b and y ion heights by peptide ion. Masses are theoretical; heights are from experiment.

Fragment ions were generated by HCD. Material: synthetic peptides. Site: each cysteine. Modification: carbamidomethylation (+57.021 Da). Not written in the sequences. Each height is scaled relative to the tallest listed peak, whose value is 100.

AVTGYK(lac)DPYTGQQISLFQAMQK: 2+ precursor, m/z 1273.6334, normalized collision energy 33
147.113 36 y1+
272.160 36 b3+
329.182 49 b4+
406.212 37 y3+
477.249 60 y4+
605.308 83 y5+
752.376 96 y6+
865.460 54 y7+
952.492 100 y8+
1065.576 54 y9+
1193.635 57 y10+
1378.715 51 y12+
1739.879 66 y15+

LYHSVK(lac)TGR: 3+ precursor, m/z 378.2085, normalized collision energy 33
175.119 27 y1+
232.140 23 y2+
267.156 4 y4++
333.188 75 y3+
414.214 23 b3+
428.735 21 y7++
501.246 7 b4+
510.267 3 y8++
533.304 43 y4+
632.373 23 y5+
719.405 100 y6+
856.464 5 y7+

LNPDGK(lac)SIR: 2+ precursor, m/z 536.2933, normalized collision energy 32
175.119 9 y1+
228.134 31 b2+
288.179 1 y4++
288.203 2 y2+
316.690 1 y5++
325.187 1 b3+
349.179 1 b6++
374.203 1 y6++
375.235 10 y3+
422.730 100 y7++
449.237 1 b8++
479.751 3 y8++
497.235 1 b5+
575.351 2 y4+
632.373 31 y5+
697.352 1 b6+
747.400 22 y6+
844.452 90 y7+
958.495 4 y8+